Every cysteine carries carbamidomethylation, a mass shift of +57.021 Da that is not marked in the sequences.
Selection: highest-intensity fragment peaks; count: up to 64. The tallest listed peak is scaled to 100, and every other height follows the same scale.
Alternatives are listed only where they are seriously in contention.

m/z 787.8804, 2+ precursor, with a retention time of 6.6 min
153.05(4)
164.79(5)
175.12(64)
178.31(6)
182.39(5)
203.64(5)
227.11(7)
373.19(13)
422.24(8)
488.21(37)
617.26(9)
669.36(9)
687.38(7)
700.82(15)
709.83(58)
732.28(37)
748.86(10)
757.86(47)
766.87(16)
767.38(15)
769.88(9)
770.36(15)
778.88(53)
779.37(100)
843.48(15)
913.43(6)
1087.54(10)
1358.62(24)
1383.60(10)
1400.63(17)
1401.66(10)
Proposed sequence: SREDEDALEQARR
Posterior probability: 0.90
Modifications: none | Calculated mass: 1573.7445 Da | Mass error: +1.1 ppm | Backbone bonds with an ion: 5 of 12 | From protein: Bromodomain-containing protein 4 (BRD4, O60885) | Residues: 1262-1274 | Taxon: Homo sapiens | Neutral mass: 1573.746 Da | Order not fixed by the main ion series: S1-E3, A7-R12
Marked peaks: 175.12 (y_1), 227.11 (b_2-NH3), 373.19 (b_3), 422.24 (y_7 2+), 488.21 (b_4), 617.26 (b_5), 700.82 (b_12 2+), 732.28 (b_6), 778.88 (precursor-H2O 2+), 779.37 (precursor-NH3 2+), 843.48 (y_7), 1087.54 (y_9), 1383.60 (b_12-NH3), 1400.63 (b_12)

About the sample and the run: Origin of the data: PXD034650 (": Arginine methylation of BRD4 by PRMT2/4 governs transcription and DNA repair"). The specimen is from Homo sapiens. The study asks how PRMT2/4-mediated arginine methylation regulates BRD4 in transcription and DNA repair. Myc-BRD4 expressed in HEK293T cells was immunoprecipitated, gel-separated and digested to map arginine methylation sites by LC-MS/MS. Recorded for this sample: strain: HEK293T; material: Myc-BRD4 immunoprecipitate gel band; genotype: overexpression of Myc-BRD4. Digestion of the proteins employed trypsin. Which instrument and fragmentation? Orbitrap Fusion Lumos and HCD.